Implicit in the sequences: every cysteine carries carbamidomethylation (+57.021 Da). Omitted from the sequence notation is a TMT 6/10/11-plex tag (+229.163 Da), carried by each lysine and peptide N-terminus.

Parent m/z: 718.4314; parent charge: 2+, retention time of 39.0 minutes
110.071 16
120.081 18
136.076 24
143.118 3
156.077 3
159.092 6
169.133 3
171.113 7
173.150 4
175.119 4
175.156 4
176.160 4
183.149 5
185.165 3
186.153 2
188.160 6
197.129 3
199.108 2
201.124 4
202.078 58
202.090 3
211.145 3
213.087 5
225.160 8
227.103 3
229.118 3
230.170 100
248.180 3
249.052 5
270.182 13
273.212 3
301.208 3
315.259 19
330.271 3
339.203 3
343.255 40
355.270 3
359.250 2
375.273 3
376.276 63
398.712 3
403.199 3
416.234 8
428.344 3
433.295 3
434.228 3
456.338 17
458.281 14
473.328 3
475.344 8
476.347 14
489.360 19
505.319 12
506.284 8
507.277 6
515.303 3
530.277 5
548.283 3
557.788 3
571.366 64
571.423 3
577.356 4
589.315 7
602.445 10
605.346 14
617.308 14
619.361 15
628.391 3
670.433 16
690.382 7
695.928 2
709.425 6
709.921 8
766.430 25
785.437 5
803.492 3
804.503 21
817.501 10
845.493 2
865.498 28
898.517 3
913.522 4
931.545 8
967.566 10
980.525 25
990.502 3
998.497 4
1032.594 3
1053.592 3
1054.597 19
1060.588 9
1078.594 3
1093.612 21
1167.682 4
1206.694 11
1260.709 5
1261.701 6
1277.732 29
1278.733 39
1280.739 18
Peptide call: LIDVFNEK
Assignment confidence: confident, 99%
Close rivals: none in contention
Modifications: only the fixed ones
Formula: C61[13C]8H112N12[15N]2O18
Monoisotopic mass: 1434.8488 Da
Error: -0.4 ppm
Bond coverage: 7 of 7
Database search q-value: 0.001
From protein: Methylmalonyl-CoA mutase (EU348_02570, A0A411DI95)
Neutral mass: 1434.848 Da
Termini: one end was not made by the enzyme
Order taken from the database: none
Identified fragments:
230.17	tag ion
571.37	b3
376.28	y1
343.26	b1
865.50	y5
980.53	y6
766.43	y4
1093.61	y7
315.26	a1
120.08	imm F
456.34	b2
670.43	b4
619.36	y3
505.32	y2
817.50	b5
1060.59	b7
709.92	precursor-NH3^2
931.55	b6
709.43	precursor-H2O^2
1032.59	a7
428.34	a2
359.25	y1-NH3

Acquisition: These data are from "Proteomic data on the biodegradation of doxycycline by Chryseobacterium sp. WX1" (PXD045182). Sample species: Chryseobacterium sp. P567. For digestion, trypsin was used. For these measurements the instrument was Orbitrap Exploris 480 and fragmentation was done by HCD.